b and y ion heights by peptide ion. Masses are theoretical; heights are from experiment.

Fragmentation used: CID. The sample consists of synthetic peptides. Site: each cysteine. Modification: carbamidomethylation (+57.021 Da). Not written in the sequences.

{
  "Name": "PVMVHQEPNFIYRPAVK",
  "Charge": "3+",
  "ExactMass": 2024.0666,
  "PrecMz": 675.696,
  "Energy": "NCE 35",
  "peaks": [[197.128, 5.1, "b2"], [246.181, 3.1, "y2"], [282.652, 4.1, "b5^2+"], [285.690, 4.1, "y5^2+"], [328.169, 21.4, "b3"], [346.681, 4.1, "b6^2+"], [367.221, 4.1, "y6^2+"], [411.202, 6.1, "b7^2+"], [414.271, 17.3, "y4"], [423.763, 9.2, "y7^2+"], [427.237, 18.4, "b4"], [497.298, 7.1, "y8^2+"], [516.750, 27.5, "b9^2+"], [554.319, 8.2, "y9^2+"], [564.296, 22.4, "b5"], [570.372, 12.2, "y5"], [590.284, 26.5, "b10^2+"], [602.846, 60.2, "y10^2+"], [646.826, 8.2, "b11^2+"], [667.367, 72.5, "y11^2+"], [692.355, 13.3, "b6"], [728.358, 5.1, "b12^2+"], [731.396, 21.4, "y12^2+"], [733.436, 35.7, "y6"], [799.926, 61.2, "y13^2+"], [806.409, 26.5, "b13^2+"], [821.397, 28.6, "b7"], [846.520, 15.3, "y7"], [849.460, 56.1, "y14^2+"], [890.454, 18.4, "b15^2+"], [914.980, 100.0, "y15^2+"], [918.450, 3.1, "b8"], [939.988, 70.4, "b16^2+"], [964.514, 10.2, "y16^2+"], [993.588, 12.2, "y8"], [1032.493, 4.1, "b9"], [1107.631, 4.1, "y9"], [1179.562, 4.1, "b10"], [1204.684, 18.4, "y10"], [1292.646, 3.1, "b11"], [1333.726, 3.1, "y11"]]
}

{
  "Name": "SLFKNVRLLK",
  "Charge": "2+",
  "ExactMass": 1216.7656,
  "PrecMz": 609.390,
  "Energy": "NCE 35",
  "peaks": [[201.123, 7.2, "b2"], [260.197, 3.6, "y2"], [348.192, 8.4, "b3"], [371.750, 3.6, "y6^2+"], [373.281, 7.2, "y3"], [423.253, 8.4, "b7^2+"], [435.798, 30.1, "y7^2+"], [476.287, 3.6, "b4"], [479.795, 9.6, "b8^2+"], [509.332, 100.0, "y8^2+"], [529.382, 12.0, "y4"], [536.337, 24.1, "b9^2+"], [565.874, 8.4, "y9^2+"], [590.330, 12.0, "b5"], [628.450, 16.9, "y5"], [689.398, 6.0, "b6"], [742.493, 73.5, "y6"], [845.499, 8.4, "b7"], [870.588, 28.9, "y7"], [958.583, 8.4, "b8"], [1017.657, 15.7, "y8"], [1071.667, 20.5, "b9"]]
}

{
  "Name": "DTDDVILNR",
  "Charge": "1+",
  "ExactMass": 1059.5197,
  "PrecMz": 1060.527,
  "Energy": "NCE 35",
  "peaks": [[402.246, 2.0, "y3"], [447.136, 2.0, "b4"], [515.330, 4.0, "y4"], [546.204, 4.0, "b5"], [614.398, 84.0, "y5"], [659.288, 5.0, "b6"], [729.425, 73.0, "y6"], [772.372, 3.0, "b7"], [844.452, 5.0, "y7"], [945.500, 100.0, "y8"]]
}

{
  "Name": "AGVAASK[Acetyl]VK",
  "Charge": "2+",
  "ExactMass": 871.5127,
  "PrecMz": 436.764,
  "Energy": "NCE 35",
  "peaks": [[129.066, 3.0, "b2"], [147.113, 8.0, "y1"], [228.134, 35.0, "b3"], [246.181, 11.0, "y2"], [299.171, 36.0, "b4"], [323.200, 1.0, "y6^2+"], [363.711, 2.0, "b8^2+"], [370.208, 45.0, "b5"], [372.734, 43.0, "y7^2+"], [401.245, 6.0, "y8^2+"], [416.287, 17.0, "y3"], [457.241, 6.0, "b6"], [503.319, 71.0, "y4"], [574.356, 79.0, "y5"], [627.346, 10.0, "b7"], [645.393, 100.0, "y6"], [726.414, 24.0, "b8"], [744.461, 6.0, "y7"], [801.483, 2.0, "y8"]]
}

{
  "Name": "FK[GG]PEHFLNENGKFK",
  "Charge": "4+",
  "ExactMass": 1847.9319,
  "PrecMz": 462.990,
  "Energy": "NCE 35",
  "peaks": [[147.113, 3.0, "y1"], [195.610, 2.0, "b2^2+"], [198.452, 1.0, "y5^3+"], [240.152, 3.0, "y4^2+"], [244.137, 8.0, "b3^2+"], [279.480, 3.0, "y7^3+"], [294.181, 8.0, "y2"], [297.174, 11.0, "y5^2+"], [308.658, 1.0, "b4^2+"], [361.695, 4.0, "y6^2+"], [366.198, 3.0, "y9^3+"], [376.526, 2.0, "b8^3+"], [377.188, 20.0, "b5^2+"], [390.214, 20.0, "b2"], [411.884, 15.0, "y10^3+"], [418.717, 13.0, "y7^2+"], [419.540, 7.0, "b9^3+"], [422.276, 5.0, "y3"], [450.722, 23.0, "b6^2+"], [454.898, 37.0, "y11^3+"], [475.259, 14.0, "y8^2+"], [476.562, 12.0, "b11^3+"], [479.298, 16.0, "y4"], [487.266, 100.0, "b3"], [507.264, 7.0, "b7^2+"], [519.260, 2.0, "b12^3+"], [548.793, 38.0, "y9^2+"], [564.285, 17.0, "b8^2+"], [568.283, 23.0, "b13^3+"], [593.341, 11.0, "y5"], [616.309, 6.0, "b4"], [617.322, 18.0, "y10^2+"], [628.807, 22.0, "b9^2+"], [681.844, 3.0, "y11^2+"], [714.339, 2.0, "b11^2+"], [722.383, 6.0, "y6"], [730.370, 8.0, "y12^2+"], [753.368, 5.0, "b5"], [778.386, 1.0, "b12^2+"], [836.426, 5.0, "y7"]]
}

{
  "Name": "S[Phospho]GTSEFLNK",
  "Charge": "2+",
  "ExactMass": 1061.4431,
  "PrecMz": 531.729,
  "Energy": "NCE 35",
  "peaks": [[225.027, 11.0, "b2"], [261.156, 71.0, "y2"], [326.075, 50.0, "b3"], [369.195, 2.0, "y6^2+"], [374.240, 43.0, "y3"], [413.107, 11.0, "b4"], [419.719, 4.0, "y7^2+"], [448.230, 12.0, "y8^2+"], [521.308, 100.0, "y4"], [542.149, 17.0, "b5"], [650.351, 29.0, "y5"], [689.218, 21.0, "b6"], [737.383, 100.0, "y6"], [802.302, 43.0, "b7"], [838.430, 5.0, "y7"], [916.345, 32.0, "b8"]]
}

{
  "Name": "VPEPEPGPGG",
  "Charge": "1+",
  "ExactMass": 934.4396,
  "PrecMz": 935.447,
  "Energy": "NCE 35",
  "peaks": [[287.135, 4.0, "y4"], [326.171, 5.0, "b3"], [384.188, 100.0, "y5"], [513.230, 1.0, "y6"], [552.266, 44.0, "b5"], [610.283, 55.0, "y7"], [649.319, 2.0, "b6"], [706.341, 16.0, "b7"], [739.326, 8.0, "y8"], [803.393, 1.0, "b8"], [836.378, 20.0, "y9"], [860.415, 8.0, "b9"]]
}